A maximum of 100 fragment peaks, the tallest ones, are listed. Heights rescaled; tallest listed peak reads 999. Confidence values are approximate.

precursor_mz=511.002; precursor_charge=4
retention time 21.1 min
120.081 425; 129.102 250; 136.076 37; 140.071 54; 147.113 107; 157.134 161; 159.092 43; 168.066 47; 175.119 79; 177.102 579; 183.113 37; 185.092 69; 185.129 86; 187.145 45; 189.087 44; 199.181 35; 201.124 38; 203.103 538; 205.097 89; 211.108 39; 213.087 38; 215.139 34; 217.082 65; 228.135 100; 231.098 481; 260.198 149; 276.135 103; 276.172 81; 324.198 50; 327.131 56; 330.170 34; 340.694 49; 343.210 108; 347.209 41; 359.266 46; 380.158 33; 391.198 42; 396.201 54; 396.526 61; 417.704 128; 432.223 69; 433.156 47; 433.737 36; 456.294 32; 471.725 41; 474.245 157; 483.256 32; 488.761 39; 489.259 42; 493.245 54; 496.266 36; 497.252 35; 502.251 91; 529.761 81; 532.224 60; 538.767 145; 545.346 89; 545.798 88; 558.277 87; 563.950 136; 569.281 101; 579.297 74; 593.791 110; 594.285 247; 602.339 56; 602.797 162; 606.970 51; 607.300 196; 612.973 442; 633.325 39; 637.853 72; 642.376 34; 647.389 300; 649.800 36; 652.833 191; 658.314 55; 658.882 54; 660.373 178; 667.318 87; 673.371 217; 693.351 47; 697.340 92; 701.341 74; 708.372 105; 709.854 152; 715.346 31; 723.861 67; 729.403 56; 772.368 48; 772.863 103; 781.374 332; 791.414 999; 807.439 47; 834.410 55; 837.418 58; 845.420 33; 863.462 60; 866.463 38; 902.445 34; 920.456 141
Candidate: GFFKDLEQELHQHQER, high
Mods: none | Molecular formula: C90H133N27O28 | Bonds covered: 13 of 15 | From protein: Leucine-rich repeat-containing protein 46 (Lrrc46, Q9DAP0) | Position in protein: 204-219 | Protein's organism: Mus musculus | Measured neutral mass: 2039.979 Da
Fragment matches: 120.081 Imm-F, 175.119 y1, 177.102 a2, 205.097 b2, 391.198 FKD internal, 417.704 y6 2+, 432.223 y3, 474.245 y7 2+, 529.761 y8-H2O 2+, 538.767 y8 2+, 563.950 y13 3+, 569.281 y4, 593.791 y9-H2O 2+, 594.285 y9-NH3 2+, 602.797 y9 2+, 612.973 y14 3+, 658.314 y10-H2O 2+, 667.318 y10 2+, 697.340 y5, 708.372 b6, 715.346 y11-NH3 2+, 723.861 y11 2+, 772.368 y12-H2O 2+, 772.863 y12-NH3 2+, 781.374 y12 2+, 837.418 b7, 845.420 y13 2+
Apparently also in the isolation window: TEMDWVLK (2+), giving 147.113 y1, 231.098 b2, 260.198 y2, 359.266 y3, 545.346 y4, 660.373 y5, 791.414 y6, 920.456 y7

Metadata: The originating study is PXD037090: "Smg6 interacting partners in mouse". Species of origin: Mus musculus. Sample details: material: chromatoid body from testis; genotype: control (Smg6 floxed, Ngn3-Cre negative); extract: DDX4 immunoprecipitation (chromatoid body isolation). Cleaved with trypsin. How were the spectra acquired? On LTQ Orbitrap Elite, using HCD.